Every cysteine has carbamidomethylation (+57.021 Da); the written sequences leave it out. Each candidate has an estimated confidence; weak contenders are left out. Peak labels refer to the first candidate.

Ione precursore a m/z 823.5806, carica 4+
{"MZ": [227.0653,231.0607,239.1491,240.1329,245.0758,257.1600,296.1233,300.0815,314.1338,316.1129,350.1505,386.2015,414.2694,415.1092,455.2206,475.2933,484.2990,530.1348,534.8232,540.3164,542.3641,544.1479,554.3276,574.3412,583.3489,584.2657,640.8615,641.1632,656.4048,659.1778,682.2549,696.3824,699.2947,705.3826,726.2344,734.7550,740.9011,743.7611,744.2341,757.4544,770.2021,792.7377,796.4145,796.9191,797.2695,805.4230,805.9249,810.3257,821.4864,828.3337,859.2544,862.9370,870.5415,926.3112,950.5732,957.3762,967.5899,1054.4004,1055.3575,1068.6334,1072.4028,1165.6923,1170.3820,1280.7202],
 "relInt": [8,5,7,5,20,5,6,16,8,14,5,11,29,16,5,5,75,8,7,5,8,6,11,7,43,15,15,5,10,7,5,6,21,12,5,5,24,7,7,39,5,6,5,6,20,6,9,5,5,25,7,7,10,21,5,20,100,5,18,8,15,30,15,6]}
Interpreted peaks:
967.5899 y9
484.2990 y9^2
583.3489 y11^2
757.4544 y7
1165.6923 y11
414.2694 y4
828.3337 b7-H3PO4
740.9011 y14^2
926.3112 b7
699.2947 b6-H3PO4
957.3762 b8-H3PO4
245.0758 int ED
797.2695 b6
1055.3575 b8
584.2657 b5-H3PO4
1170.3820 b9
1072.4028 b9-H3PO4
640.8615 y12^2
316.1129 int DEA
705.3826 y13^2
386.2015 b3
554.3276 int PITNK
656.4048 y6
870.5415 y8
805.9249 y15^2 isotope
227.0653 int ED-H2O
314.1338 int DPT
542.3641 y5
1068.6334 y10
534.8232 y10^2
862.9370 y16^2
574.3412 y11-H2O^2
239.1491 b2-H2O
796.9191 y15-H2O^2 isotope
792.7377 b13-H3PO4^2
696.3824 y13-H2O^2
805.4230 y15^2
1280.7202 y12
296.1233 int DPT-H2O
240.1329 b2-NH3
455.2206 b4-H3PO4
950.5732 y9-NH3
257.1600 b2
231.0607 int DD
796.4145 y15-H2O^2
350.1505 b6-H3PO4^2
475.2933 y9-H2O^2
Putative IDs: {"KQES[Phospho]EDEEDDS[Phospho]DDEAEDPTPITNKPVAK": "99%"}
Mods: phosphorylation on S4 and phosphorylation on S11
Molecular formula: C127H201N33O65P2
Calculated monoisotopic mass: 3290.2912 Da
Precursor mass error: +0.6 ppm
Matched intensity: 86%
Bond coverage: 19 of 27
Measured neutral mass: 3290.293 Da
Order not fixed by the main ion series: K1-Q2, S4-D6, D10-D12, P25-K28

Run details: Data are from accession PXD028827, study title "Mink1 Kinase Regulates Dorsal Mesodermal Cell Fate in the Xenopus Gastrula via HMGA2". Source organism: Xenopus tropicalis. Conditions of this sample: material: whole embryo lysate, soluble fraction; genotype: mink1 crispant; treatment: Cas9 with mink1 sgRNA injection; time: stage 12. Tandem mass spectra were obtained on LTQ Orbitrap Elite.